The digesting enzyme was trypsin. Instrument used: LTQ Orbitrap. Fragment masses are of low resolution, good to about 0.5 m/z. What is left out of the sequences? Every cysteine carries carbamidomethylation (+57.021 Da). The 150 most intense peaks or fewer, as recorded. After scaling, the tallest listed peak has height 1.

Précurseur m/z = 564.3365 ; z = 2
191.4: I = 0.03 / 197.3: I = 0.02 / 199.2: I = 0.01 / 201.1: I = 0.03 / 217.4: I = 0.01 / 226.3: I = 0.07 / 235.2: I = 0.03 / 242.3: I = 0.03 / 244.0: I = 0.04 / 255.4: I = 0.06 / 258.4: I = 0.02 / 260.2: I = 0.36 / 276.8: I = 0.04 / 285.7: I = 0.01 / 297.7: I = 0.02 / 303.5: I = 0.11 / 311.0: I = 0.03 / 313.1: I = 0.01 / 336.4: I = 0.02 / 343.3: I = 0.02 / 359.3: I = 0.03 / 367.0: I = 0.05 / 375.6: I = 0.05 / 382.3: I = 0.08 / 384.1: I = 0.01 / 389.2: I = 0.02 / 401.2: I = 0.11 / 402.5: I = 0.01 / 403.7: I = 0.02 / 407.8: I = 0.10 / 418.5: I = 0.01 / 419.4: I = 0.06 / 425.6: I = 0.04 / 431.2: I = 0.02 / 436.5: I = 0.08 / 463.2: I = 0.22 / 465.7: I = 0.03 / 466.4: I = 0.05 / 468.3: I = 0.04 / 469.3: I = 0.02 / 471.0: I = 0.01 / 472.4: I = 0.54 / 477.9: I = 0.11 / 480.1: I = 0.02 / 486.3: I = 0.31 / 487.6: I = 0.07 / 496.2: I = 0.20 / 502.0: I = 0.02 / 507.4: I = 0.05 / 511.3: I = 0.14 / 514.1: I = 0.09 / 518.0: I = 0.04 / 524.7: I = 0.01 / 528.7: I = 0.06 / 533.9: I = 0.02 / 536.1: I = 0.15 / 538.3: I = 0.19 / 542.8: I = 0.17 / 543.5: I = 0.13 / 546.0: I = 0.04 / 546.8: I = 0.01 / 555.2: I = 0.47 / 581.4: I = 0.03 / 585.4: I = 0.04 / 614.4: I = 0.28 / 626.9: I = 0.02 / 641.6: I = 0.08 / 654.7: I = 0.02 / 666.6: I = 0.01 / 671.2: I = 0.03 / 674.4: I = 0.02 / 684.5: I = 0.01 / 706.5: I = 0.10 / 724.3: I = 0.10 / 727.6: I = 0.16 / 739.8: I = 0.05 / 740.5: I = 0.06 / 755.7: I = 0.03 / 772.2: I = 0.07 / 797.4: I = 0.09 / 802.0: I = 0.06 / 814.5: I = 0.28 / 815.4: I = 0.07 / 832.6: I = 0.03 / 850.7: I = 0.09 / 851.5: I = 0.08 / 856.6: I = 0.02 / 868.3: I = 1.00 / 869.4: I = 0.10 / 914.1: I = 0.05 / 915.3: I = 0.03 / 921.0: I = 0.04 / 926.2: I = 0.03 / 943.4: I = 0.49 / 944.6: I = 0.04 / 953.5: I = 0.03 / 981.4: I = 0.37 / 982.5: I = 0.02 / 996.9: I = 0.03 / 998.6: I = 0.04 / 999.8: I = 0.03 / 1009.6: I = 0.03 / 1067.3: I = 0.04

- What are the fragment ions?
  y2 +LK = 260.2, y3 +E = 389.2, y4 +P = 486.3, y5 +K = 614.4, y6 +L = 727.6, y7 +S = 814.5, y7++ = 407.8, y8 +E = 943.4, y8++ = 472.4, b4 = 401.2, b8 = 868.3, b9 +L = 981.4, y4-H2O = 468.3, y8-H2O++ = 463.2, b5-H2O = 496.2, prec-H2O++ = 555.2, y7 M+1 = 815.4, b8 M+1 = 869.4, b9 M+1 = 982.5

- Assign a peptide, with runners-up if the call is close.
  #1 ALESLKPELK 99%

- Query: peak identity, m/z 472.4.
  Identity of m/z 472.4: y8++ - the last 8 residues (ESLKPELK), charge 2+.

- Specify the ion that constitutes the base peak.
  m/z 868.3: b8, the first 8 residues (ALESLKPE), charge 1+.